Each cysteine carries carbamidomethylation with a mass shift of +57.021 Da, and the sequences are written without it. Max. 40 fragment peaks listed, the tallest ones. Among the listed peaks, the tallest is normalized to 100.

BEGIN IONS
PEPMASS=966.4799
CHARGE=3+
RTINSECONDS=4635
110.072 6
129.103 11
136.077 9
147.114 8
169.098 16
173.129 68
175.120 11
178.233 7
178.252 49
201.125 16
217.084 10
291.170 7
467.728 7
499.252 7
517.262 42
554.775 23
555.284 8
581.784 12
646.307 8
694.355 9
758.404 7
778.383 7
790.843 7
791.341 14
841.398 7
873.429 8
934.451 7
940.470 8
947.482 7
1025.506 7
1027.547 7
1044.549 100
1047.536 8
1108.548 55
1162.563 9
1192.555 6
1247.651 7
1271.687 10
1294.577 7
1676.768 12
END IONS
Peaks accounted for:
- 175.120: y1
- 694.355: y5
- 841.398: y6
- 940.470: y7
- 1108.548: y9
- 554.775: y9 2+
- 201.125: b2
- 778.383: b8
- 1247.651: b12
- 1676.768: b17
- 1044.549: y9-CH4SO
- 1271.687: y12-CH4SO
- 873.429: y16-H2O 2+
- 173.129: a2
- 110.072: imm(H)
- 136.077: imm(Y)
Rank 1: LSPAGSQHIQDLDEAGGIPAVM[Oxidation]NELYR
Confidence: good
PTMs: oxidation on M22 | Formula: C124H197N35O43S | Mass error: +5.3 ppm | Share of listed intensity explained: 56% | Backbone bonds with an ion: 9 of 26 | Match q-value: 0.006 | Measured neutral mass: 2896.418 Da

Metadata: The sample comes from Moorella thermoacetica ATCC 39073. Recorded for this sample: strain: ATCC 39073. Digestion of the proteins employed trypsin. Instrument: Orbitrap Fusion Lumos; fragmentation: HCD.